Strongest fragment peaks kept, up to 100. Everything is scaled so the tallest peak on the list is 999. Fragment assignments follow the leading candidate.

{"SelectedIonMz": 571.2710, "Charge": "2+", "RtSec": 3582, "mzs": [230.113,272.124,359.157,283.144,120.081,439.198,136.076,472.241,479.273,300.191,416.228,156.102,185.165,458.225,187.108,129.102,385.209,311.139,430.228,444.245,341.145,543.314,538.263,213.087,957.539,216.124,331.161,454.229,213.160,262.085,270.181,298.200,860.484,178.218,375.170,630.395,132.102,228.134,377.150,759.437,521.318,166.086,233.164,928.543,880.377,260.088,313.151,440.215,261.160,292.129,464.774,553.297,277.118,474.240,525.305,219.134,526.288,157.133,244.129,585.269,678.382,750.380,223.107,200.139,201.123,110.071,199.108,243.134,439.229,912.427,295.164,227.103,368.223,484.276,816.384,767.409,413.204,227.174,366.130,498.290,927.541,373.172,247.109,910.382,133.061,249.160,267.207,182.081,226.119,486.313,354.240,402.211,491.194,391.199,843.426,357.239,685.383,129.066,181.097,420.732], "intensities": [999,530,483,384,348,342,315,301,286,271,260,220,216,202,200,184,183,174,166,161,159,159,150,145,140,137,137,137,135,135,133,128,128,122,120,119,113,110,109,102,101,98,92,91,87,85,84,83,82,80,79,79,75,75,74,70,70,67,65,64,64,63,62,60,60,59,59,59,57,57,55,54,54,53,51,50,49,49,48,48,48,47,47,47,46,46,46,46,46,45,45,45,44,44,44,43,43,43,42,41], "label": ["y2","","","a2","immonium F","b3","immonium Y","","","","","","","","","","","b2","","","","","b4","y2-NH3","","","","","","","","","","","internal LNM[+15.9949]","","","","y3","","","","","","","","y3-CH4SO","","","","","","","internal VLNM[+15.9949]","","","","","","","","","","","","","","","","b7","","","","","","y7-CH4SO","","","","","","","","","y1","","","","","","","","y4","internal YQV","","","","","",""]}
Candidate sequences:
1) FYQVLNM[+15.9949]PN	99%
Mods: oxidation on M7
Precursor error: +0.1 ppm
Intensity explained: 28%
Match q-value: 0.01
Protein: Immunoglobulin G-binding protein A (spa, P38507)
Protein positions: 47-55
Protein's organism: Staphylococcus aureus
Neutral mass: 1140.527 Da

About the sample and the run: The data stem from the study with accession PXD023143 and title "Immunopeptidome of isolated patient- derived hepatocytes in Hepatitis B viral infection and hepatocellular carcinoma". Sample source (organism): Homo sapiens. The sample: extract: HLA-I bound peptides (immunoprecipitation). Digestion: none; peptides measured without protease treatment. Instrument: Orbitrap Fusion Lumos, HCD.